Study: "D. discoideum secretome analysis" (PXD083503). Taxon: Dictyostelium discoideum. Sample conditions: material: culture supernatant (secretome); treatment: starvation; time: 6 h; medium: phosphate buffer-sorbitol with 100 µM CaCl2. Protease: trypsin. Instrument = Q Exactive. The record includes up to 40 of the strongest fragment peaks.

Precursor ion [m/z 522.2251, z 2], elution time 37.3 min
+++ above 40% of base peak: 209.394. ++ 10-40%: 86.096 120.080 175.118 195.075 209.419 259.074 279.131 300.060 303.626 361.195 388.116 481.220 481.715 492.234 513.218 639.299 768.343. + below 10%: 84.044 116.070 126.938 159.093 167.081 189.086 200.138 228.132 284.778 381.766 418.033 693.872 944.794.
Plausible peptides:
- QM(ox)EFMWR (0.99)
Elemental formula: C46H66N12O12S2
Calculated monoisotopic mass: 1042.4365 Da
Intensity explained: 34%
Bond coverage: 5 of 6
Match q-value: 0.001
Source protein: Lysosomal alpha-mannosidase (manA, P34098)
Residues whose order the peaks leave open: Q1-M2
Annotated peaks: [(84.04, "E-H2O immonium"), (120.08, "F immonium"), (159.09, "W immonium"), (175.12, "y_1+"), (259.07, "b_2-NH3+"), (361.20, "y_2+"), (388.12, "b_3-NH3+"), (492.23, "y_3+"), (513.22, "p-H2O++"), (639.30, "y_4+"), (768.34, "y_5+")]